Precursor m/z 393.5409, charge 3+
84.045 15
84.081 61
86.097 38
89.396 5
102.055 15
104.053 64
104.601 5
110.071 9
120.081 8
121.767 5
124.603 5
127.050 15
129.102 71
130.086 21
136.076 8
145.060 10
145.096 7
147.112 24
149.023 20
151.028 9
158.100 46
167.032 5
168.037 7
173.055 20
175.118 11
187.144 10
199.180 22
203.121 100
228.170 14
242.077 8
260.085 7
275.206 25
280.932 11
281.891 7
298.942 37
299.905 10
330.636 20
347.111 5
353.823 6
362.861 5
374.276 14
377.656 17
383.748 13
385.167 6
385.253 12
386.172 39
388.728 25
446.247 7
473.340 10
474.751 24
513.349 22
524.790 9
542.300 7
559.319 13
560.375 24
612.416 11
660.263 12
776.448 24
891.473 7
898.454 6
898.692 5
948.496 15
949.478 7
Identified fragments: 147.112 [y1 +K], 275.206 [y2 +K], 374.276 [y3 +V], 473.340 [y4 +V], 560.375 [y5 +S], 776.448 [y7 +SE], 388.728 [y7++], 891.473 [y8 +D], 948.496 [y9 +G], 474.751 [y9++], 129.102 [y1-H2O], 130.086 [y1-NH3], 203.121 [a2], 242.077 [int(GDS-H2O)], 260.085 [int(GDS)], 84.045 [imm E-H2O], 84.081 [imm K-NH3], 102.055 [imm E], 104.053 [imm M]
Top hit: MVGDSESVVKK [high, 99%]
PTMs: none | Molecular formula: C49H87N13O18S | Monoisotopic mass: 1177.6013 Da | Bond coverage: 8 of 10 | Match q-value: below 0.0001 | Protein: GTP cyclohydrolase 1 type 2 homolog (BATR1942_10895, A0ABM5LZ70) | Order taken from the database: M1-V2, S5-E6

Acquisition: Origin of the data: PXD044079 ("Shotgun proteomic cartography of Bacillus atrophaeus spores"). Origin (species): Bacillus atrophaeus ATCC 9372. Peptides were generated by digestion with trypsin. The experiment used Q Exactive HF as its mass spectrometer.